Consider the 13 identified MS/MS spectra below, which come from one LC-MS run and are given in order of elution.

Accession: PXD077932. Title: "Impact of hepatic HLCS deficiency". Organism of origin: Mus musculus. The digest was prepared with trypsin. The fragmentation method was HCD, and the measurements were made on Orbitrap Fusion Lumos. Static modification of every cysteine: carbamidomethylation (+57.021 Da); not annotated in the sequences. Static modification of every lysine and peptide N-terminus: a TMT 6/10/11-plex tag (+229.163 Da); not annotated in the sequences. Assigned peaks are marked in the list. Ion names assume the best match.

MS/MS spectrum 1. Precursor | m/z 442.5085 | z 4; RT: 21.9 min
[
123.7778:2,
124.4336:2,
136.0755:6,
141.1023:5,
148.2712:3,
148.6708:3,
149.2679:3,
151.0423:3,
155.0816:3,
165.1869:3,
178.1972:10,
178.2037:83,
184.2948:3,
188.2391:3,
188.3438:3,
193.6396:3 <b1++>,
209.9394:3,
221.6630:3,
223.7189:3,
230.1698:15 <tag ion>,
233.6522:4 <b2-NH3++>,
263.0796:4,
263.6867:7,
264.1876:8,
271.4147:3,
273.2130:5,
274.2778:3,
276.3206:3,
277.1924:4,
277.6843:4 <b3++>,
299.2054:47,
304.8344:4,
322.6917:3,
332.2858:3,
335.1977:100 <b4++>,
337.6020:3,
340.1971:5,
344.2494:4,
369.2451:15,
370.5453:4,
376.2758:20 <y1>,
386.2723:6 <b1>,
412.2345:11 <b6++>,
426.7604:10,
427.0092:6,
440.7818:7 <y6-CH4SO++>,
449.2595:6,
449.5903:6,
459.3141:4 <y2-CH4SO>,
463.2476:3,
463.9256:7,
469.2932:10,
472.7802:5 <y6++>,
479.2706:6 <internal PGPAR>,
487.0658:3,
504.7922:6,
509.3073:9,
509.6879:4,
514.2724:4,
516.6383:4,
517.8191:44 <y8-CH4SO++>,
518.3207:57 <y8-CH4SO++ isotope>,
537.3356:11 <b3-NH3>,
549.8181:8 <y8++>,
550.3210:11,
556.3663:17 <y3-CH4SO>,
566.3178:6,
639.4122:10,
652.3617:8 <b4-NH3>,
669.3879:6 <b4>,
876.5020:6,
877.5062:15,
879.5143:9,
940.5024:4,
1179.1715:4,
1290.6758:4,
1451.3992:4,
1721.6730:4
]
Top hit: RPADPGPARPM[+15.9949]K (0.90)
Protein's organism: Mus musculus

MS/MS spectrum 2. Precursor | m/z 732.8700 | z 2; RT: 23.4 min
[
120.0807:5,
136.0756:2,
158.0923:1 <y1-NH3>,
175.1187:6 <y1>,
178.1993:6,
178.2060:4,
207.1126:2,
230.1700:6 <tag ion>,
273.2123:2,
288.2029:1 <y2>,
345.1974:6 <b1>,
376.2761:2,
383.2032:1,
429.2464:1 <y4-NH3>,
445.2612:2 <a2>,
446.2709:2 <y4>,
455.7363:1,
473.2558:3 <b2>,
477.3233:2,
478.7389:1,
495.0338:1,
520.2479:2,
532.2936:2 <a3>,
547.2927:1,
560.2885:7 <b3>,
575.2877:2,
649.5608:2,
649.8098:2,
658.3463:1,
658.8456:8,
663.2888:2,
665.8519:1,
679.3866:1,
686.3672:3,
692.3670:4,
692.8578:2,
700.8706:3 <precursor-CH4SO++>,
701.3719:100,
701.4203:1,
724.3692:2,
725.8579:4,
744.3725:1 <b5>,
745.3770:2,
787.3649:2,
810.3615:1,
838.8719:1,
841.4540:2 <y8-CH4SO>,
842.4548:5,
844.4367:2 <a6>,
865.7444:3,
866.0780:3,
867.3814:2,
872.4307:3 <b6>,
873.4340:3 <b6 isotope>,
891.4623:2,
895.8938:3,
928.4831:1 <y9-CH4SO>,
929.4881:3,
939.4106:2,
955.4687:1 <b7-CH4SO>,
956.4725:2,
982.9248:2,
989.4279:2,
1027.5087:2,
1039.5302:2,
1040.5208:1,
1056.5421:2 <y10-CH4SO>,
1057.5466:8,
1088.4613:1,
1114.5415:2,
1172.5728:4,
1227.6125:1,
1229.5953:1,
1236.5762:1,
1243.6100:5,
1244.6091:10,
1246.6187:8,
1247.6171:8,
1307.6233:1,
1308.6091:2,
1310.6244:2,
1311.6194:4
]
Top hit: DQSPSQM[+15.9949]ASLR (0.90)
Protein's organism: Mus musculus

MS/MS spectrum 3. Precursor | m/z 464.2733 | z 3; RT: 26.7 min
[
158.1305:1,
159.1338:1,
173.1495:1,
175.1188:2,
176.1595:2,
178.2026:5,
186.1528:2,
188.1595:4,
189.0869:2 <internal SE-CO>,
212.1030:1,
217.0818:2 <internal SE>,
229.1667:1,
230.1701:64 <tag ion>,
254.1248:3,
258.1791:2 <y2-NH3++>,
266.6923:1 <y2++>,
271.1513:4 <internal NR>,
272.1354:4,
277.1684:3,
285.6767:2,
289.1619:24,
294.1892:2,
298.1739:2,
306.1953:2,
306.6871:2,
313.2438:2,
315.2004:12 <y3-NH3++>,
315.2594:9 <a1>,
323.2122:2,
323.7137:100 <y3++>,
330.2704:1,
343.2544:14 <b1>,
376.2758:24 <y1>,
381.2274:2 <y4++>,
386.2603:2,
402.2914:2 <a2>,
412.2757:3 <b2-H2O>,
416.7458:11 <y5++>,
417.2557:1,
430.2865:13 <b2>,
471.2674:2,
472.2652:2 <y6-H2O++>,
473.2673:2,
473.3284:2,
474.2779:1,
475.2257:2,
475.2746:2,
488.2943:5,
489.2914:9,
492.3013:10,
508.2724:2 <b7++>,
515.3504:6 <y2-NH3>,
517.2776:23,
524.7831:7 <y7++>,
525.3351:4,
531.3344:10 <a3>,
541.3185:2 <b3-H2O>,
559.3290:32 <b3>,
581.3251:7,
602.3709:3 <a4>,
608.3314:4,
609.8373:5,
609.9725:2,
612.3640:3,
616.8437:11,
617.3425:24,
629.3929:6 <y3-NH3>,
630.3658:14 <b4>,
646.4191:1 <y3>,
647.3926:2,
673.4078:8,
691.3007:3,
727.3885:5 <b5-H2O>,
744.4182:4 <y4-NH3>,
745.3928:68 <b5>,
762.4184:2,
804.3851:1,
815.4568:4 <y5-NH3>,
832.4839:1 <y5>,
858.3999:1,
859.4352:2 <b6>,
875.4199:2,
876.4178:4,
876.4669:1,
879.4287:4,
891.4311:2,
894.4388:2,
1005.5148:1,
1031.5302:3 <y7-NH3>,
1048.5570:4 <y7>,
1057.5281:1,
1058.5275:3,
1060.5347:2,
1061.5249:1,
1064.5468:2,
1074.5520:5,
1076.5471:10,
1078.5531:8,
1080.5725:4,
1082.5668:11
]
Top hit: LSEADNRK (0.99)
Protein's organism: Mus musculus

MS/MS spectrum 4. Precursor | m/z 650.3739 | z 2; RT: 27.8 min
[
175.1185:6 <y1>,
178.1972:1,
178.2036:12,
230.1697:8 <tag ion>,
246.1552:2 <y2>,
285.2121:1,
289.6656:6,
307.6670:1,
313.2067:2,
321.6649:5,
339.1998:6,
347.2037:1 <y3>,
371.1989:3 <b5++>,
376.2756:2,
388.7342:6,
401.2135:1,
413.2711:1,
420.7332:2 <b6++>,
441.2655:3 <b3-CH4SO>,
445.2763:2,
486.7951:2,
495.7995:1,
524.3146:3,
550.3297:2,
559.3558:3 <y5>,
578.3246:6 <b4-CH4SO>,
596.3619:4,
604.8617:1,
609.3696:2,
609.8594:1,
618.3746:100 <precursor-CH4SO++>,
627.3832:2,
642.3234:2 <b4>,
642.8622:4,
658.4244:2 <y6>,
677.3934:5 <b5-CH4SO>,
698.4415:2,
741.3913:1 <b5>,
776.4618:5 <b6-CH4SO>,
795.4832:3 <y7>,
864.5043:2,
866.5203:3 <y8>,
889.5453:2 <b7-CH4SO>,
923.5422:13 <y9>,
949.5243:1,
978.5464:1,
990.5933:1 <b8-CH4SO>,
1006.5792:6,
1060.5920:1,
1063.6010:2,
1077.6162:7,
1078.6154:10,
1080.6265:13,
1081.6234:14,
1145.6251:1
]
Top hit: M[+15.9949]GAHVVLTAR (0.90)
Protein's organism: Mus musculus

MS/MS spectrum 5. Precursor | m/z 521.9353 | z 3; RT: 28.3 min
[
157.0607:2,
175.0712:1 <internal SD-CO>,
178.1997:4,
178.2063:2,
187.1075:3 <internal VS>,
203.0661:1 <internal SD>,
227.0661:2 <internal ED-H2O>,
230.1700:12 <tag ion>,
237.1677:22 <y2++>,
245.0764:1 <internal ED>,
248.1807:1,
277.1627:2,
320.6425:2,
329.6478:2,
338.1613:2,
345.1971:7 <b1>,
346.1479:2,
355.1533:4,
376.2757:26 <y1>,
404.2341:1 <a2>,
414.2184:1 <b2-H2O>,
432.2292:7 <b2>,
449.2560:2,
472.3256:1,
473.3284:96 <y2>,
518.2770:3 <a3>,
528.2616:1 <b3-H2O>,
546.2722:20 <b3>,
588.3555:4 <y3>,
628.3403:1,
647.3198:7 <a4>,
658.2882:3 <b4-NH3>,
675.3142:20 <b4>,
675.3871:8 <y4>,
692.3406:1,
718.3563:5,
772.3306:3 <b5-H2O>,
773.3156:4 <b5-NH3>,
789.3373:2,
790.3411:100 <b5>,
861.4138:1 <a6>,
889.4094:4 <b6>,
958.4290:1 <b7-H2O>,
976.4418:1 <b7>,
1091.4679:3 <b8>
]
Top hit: DSNEDVSDPK (0.99)
Protein's organism: Mus musculus

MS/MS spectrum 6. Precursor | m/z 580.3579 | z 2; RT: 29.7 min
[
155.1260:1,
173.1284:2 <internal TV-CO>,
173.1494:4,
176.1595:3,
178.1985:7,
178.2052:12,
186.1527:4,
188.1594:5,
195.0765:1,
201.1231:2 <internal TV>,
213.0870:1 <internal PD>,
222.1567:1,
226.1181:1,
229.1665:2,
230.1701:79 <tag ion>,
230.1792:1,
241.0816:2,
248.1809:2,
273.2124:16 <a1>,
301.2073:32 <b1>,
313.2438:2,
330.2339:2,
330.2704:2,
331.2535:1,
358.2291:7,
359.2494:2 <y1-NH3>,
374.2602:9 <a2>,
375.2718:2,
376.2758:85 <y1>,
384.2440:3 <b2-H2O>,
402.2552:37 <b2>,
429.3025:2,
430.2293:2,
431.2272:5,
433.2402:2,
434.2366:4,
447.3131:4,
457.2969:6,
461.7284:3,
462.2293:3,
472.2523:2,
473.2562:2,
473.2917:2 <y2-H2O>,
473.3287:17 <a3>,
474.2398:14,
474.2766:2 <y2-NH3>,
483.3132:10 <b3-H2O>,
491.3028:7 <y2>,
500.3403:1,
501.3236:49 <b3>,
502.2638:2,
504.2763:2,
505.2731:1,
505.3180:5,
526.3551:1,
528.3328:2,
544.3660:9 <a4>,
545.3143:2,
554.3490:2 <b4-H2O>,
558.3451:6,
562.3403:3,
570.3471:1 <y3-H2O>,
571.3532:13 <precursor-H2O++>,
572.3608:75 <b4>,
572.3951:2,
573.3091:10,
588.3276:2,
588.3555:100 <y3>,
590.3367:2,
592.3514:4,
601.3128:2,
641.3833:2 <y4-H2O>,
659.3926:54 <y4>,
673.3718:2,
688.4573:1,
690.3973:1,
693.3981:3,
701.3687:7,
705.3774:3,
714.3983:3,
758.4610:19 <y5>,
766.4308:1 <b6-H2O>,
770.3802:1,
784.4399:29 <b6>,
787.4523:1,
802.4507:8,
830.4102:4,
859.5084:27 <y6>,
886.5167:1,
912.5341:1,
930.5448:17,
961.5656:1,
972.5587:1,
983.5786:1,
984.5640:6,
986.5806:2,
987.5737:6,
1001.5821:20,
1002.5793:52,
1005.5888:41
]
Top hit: ATVAPDK (0.99)
Protein's organism: Mus musculus

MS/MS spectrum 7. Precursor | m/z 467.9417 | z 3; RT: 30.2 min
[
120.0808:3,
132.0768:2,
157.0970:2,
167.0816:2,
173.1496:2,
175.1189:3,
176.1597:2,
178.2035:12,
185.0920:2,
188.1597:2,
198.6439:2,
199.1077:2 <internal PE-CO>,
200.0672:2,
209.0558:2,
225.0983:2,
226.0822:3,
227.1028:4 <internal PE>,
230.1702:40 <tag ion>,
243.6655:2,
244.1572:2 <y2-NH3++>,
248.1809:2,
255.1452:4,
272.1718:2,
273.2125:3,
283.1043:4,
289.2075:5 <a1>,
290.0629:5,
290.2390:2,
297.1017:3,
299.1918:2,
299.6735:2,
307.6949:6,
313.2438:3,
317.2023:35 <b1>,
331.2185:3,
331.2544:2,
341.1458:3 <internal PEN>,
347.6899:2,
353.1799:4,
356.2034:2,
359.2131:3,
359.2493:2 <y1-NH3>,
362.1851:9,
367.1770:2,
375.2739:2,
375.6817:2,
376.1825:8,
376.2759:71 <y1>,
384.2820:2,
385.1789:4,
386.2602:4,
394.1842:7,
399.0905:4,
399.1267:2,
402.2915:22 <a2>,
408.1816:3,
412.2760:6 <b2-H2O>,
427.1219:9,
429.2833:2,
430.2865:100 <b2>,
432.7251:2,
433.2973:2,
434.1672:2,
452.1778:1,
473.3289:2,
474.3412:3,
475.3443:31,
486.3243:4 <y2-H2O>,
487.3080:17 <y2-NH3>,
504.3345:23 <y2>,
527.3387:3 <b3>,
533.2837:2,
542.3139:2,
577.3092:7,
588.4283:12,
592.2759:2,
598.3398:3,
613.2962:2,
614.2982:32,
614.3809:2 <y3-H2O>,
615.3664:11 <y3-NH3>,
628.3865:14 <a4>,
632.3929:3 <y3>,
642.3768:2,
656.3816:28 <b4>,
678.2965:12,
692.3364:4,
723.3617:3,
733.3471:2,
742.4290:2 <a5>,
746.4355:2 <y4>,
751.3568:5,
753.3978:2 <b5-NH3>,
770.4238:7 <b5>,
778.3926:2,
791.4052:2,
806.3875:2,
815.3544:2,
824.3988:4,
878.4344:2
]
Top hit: SLPENQQK (0.99)
Protein's organism: Mus musculus

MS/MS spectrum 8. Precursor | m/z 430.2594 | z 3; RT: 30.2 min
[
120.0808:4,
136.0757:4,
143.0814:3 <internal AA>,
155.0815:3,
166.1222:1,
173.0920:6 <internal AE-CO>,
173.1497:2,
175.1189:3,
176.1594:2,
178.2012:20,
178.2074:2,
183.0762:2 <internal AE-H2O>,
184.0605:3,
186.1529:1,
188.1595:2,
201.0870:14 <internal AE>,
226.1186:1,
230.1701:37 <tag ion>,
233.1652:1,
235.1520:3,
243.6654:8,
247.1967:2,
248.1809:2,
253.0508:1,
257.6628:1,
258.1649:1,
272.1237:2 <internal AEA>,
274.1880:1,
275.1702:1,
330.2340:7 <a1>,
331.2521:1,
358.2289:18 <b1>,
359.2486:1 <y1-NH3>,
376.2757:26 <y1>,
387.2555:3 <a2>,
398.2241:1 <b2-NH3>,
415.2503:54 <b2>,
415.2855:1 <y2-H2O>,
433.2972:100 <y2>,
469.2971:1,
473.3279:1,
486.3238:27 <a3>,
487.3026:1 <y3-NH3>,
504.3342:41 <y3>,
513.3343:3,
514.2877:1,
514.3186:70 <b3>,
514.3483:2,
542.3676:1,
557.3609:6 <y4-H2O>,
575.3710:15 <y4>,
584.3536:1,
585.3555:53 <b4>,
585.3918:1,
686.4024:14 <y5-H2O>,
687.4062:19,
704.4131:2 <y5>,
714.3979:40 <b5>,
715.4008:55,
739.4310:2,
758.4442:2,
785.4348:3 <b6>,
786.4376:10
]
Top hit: QGVAEAAGK (0.99)
Protein's organism: Mus musculus

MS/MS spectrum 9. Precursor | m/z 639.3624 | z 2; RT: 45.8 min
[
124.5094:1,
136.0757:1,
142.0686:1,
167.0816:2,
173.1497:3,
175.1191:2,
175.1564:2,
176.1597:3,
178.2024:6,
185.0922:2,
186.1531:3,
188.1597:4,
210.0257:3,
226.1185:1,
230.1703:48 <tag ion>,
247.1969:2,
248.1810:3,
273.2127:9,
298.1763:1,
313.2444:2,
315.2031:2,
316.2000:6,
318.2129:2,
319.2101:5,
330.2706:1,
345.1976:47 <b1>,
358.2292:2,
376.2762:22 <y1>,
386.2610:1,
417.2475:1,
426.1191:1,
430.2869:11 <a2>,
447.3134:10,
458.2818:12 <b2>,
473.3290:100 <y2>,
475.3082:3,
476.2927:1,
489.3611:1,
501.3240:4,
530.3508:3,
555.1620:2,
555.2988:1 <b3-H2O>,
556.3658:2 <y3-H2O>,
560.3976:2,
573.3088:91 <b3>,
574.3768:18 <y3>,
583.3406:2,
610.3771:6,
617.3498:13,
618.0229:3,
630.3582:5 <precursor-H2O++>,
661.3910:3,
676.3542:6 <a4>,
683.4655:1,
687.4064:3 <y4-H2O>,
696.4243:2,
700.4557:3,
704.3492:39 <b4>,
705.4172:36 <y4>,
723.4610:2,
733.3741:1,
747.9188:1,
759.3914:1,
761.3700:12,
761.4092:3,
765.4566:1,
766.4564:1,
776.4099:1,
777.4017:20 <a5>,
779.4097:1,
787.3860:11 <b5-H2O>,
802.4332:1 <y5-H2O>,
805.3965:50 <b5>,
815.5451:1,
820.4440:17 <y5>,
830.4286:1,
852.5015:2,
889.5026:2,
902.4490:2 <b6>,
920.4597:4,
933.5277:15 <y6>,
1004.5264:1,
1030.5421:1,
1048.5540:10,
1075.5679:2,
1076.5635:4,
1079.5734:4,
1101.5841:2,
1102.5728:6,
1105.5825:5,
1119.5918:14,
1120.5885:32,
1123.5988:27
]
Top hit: DIDMTPK (0.99)

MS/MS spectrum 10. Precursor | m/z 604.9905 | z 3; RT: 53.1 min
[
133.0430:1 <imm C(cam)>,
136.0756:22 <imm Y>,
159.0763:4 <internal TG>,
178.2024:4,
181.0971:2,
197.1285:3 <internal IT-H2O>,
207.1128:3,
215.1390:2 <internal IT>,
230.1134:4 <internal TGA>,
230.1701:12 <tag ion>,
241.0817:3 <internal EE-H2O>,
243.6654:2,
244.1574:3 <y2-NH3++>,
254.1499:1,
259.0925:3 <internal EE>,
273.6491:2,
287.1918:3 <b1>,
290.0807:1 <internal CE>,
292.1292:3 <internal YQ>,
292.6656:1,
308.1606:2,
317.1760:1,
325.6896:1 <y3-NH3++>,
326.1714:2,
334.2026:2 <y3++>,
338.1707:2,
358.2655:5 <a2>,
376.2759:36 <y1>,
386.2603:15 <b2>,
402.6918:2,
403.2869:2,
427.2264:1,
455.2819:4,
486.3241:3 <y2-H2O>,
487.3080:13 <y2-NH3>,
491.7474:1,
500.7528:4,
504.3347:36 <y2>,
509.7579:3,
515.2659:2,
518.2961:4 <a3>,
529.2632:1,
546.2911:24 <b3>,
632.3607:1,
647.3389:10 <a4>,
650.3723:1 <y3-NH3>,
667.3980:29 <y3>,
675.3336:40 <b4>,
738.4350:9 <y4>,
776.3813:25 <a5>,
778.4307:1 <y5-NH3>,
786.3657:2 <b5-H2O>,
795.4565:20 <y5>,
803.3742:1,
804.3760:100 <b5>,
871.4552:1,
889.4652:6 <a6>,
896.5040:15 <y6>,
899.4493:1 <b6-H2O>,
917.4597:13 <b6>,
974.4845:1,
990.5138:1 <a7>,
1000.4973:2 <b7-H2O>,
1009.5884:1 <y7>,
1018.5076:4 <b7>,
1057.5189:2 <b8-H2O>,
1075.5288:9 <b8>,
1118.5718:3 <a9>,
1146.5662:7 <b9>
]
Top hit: GVCEEITGAYQK (0.99)
Protein's organism: Mus musculus

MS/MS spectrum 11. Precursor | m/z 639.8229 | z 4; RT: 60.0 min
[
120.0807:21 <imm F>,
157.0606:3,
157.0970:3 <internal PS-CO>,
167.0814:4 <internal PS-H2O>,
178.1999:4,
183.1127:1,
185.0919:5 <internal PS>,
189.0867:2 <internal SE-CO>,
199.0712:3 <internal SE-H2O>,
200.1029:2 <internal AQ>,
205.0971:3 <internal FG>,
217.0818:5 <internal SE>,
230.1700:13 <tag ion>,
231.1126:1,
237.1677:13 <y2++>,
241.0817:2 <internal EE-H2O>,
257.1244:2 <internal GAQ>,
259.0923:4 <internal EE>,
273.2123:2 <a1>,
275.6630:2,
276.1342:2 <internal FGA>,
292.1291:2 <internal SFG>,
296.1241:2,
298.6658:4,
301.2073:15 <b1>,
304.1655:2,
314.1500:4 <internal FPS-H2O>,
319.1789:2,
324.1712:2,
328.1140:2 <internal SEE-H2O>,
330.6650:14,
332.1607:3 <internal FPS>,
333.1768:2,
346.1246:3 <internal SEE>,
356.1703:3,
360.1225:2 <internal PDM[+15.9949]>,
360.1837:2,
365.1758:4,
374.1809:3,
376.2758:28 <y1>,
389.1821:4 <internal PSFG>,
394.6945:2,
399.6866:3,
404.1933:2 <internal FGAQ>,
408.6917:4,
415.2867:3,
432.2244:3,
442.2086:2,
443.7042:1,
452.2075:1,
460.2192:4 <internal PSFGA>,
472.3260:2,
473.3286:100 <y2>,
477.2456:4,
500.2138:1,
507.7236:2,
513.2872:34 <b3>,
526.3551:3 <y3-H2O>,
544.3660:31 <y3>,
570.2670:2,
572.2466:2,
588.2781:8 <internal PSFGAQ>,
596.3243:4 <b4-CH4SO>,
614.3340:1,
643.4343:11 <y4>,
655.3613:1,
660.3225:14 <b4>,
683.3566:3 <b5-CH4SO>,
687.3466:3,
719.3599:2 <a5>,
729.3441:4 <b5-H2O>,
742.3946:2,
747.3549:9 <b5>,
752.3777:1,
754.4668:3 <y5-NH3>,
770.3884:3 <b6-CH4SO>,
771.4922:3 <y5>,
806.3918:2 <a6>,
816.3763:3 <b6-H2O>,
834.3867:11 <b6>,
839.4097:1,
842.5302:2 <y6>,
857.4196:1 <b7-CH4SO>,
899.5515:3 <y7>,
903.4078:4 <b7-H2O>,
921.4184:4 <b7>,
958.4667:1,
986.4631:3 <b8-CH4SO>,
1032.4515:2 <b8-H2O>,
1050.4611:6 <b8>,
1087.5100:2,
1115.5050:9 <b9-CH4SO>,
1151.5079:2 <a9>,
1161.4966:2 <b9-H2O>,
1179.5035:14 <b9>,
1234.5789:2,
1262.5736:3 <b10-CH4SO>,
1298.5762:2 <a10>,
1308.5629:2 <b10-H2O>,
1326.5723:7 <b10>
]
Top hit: APDM[+15.9949]SSSEEFPSFGAQVAPK (0.99)
Protein's organism: Mus musculus

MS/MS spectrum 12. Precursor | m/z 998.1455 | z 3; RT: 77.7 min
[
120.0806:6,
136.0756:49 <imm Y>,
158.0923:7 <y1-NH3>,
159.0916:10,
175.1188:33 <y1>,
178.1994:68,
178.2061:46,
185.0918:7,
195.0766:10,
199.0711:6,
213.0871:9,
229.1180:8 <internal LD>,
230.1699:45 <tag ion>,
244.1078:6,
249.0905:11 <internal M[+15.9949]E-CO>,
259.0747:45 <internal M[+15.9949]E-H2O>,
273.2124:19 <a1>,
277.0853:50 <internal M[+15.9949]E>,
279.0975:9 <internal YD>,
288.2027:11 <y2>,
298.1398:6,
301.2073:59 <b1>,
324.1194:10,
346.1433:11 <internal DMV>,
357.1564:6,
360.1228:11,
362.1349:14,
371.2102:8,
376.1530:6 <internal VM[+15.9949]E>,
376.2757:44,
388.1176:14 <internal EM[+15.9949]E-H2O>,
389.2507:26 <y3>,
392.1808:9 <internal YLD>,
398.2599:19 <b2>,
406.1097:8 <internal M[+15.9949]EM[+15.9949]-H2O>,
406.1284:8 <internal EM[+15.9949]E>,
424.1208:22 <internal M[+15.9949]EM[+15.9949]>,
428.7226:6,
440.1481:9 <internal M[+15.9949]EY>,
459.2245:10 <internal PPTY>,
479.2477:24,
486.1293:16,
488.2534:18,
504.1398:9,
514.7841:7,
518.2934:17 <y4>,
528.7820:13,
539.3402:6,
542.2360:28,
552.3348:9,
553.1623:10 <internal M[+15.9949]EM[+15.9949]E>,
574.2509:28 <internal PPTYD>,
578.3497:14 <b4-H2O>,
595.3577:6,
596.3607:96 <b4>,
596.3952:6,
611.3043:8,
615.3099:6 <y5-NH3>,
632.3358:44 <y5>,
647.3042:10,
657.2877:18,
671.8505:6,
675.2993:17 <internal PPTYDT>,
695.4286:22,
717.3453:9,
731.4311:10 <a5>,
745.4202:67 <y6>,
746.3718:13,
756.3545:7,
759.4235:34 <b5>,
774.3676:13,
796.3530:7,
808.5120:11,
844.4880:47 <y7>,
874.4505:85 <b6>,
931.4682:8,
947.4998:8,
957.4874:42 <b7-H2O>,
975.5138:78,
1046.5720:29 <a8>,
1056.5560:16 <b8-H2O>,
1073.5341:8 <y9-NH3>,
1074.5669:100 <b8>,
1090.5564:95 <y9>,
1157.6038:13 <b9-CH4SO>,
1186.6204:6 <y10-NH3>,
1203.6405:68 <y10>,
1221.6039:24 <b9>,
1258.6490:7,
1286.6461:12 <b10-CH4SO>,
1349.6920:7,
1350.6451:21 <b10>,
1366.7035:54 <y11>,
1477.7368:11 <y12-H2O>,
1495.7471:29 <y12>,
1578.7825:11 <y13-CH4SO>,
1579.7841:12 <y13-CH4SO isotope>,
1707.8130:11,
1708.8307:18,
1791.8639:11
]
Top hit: APPTYDTVM[+15.9949]EM[+15.9949]EYLDMVLNETLR (0.99)

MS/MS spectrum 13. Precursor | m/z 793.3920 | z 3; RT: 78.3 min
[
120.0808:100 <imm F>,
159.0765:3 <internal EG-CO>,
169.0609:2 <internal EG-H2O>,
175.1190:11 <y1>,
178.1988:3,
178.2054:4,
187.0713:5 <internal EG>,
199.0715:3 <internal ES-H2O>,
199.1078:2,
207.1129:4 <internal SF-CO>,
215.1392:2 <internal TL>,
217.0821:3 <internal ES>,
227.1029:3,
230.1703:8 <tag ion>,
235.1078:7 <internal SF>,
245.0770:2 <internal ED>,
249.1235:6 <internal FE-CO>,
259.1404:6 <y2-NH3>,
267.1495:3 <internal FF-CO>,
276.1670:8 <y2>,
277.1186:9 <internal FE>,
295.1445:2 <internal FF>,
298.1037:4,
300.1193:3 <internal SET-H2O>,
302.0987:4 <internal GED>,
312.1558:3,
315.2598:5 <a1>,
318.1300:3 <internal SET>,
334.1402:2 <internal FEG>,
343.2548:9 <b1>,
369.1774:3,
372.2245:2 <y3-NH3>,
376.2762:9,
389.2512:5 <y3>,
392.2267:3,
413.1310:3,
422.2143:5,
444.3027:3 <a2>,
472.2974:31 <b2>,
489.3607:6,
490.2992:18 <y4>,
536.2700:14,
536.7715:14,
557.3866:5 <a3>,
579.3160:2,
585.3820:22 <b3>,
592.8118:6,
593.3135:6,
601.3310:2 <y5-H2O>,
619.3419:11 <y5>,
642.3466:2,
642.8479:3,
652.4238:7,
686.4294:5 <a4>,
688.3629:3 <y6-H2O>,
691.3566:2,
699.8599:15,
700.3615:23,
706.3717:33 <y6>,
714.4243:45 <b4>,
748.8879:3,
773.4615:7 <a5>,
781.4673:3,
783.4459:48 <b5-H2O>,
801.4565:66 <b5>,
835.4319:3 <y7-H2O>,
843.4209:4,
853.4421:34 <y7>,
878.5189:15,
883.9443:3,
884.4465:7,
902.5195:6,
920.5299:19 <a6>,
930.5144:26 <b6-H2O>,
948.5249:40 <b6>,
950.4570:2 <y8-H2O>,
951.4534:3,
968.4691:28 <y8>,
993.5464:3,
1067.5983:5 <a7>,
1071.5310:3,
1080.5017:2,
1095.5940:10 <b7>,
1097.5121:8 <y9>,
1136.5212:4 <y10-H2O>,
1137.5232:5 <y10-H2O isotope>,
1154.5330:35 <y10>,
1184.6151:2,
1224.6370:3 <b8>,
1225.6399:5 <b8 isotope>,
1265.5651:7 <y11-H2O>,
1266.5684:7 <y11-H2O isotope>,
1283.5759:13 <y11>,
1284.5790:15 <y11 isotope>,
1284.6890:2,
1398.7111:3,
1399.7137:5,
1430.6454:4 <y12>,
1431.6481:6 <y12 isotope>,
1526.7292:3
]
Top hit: IEIESFFEGEDFSETLTR (0.99)
Protein's organism: Mus musculus